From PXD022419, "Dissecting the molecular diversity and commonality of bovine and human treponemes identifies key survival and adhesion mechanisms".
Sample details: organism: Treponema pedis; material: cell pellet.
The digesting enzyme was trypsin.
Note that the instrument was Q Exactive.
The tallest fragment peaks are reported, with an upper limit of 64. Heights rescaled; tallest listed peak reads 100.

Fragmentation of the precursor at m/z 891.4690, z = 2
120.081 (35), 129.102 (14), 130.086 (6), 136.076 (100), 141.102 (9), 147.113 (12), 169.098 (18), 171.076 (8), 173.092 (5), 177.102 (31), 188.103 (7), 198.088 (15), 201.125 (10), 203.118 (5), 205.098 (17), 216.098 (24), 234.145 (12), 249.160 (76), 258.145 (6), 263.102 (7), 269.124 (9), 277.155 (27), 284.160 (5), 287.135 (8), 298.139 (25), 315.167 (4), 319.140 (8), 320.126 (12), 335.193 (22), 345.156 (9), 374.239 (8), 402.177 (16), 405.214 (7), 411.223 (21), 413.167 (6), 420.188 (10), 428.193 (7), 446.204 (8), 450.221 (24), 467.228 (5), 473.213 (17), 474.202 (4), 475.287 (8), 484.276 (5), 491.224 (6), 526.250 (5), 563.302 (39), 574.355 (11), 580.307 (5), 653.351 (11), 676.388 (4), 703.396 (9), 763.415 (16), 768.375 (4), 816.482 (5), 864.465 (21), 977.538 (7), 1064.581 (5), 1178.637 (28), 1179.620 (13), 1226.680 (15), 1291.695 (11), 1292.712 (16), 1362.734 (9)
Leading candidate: GFNTAINSLTSILDTSK 50% or GFNTAINSITSILDTSK 50%
The sequence fits with Ile and with Leu.
Precursor neutral mass: 1780.923 Da
Matched peaks (top candidate):
y_1	147.11
y_2	234.15
y_3	335.19
y_4	450.22
y_5	563.30
y_6	676.39
y_7	763.42
y_8	864.47
y_9	977.54
y_10	1064.58
y_11	1178.64
y_12	1291.70
y_13	1362.73
b_2	205.10
b_3	319.14
b_4	420.19
b_5	491.22
y_1-H2O	129.10
y_1-NH3	130.09
b_4-H2O	402.18
b_5-H2O	473.21
b_5-NH3	474.20
a_2	177.10
int NTA-H2O	269.12
int NTA	287.14
int INS	315.17
F immonium	120.08